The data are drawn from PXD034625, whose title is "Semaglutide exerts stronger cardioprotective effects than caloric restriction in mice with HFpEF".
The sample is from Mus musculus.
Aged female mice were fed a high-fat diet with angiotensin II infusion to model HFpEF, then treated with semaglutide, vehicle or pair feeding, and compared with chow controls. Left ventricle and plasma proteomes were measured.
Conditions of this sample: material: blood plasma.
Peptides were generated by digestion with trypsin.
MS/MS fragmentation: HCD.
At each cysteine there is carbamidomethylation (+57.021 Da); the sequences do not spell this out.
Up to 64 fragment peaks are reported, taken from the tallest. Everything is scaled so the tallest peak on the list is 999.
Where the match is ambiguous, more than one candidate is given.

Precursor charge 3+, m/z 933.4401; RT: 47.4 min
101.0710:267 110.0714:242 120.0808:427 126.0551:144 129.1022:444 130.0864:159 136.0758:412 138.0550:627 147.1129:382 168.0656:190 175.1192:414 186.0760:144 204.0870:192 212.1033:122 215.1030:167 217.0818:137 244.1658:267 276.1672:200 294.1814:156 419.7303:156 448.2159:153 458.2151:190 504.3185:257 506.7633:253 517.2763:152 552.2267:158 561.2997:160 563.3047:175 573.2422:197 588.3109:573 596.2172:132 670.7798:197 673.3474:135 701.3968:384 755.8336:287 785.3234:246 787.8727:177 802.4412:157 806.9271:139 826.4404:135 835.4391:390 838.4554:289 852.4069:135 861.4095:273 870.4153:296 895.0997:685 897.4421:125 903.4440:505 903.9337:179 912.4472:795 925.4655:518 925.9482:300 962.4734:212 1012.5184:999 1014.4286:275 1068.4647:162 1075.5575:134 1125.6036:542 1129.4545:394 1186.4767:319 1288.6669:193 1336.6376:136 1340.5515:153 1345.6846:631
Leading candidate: N[+0.9840]WRDPDQTDGPGLGYLSSHIANVER
Assignment confidence: highly likely
Runners-up: none found
Mods: deamidation on N1; Formula: C120H180N36O42; Precursor error: -2.5 ppm; Cleavages seen: 17 of 24; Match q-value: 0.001; Protein match: Gelsolin (Gsn, P13020); Protein positions: 393-417; Organism: Mus musculus; Residues the ladder does not order: W2-R3, P5-D6, Q7-T8, P11-G12, N22-E24
Peaks accounted for:
ion	m/z
immonium Q	101.07
immonium H	110.07
immonium Y	136.08
y1	175.12
int. GPG	212.10
int. TD	217.08
y7^2	419.73
b3	458.22
y9^2	506.76
y4	517.28
y10^2	563.30
b4	573.24
y5	588.31
b12^2	670.78
y12^2	673.35
y6	701.40
b14^2	755.83
b6	785.32
y15^2	806.93
y16-H2O^2	826.44
y16^2	835.44
y7	838.46
y24^3	895.10
y9	1012.52
b8	1014.43
y10	1125.60
b9	1129.45
b10	1186.48
y11	1288.67
b12	1340.55
y12	1345.68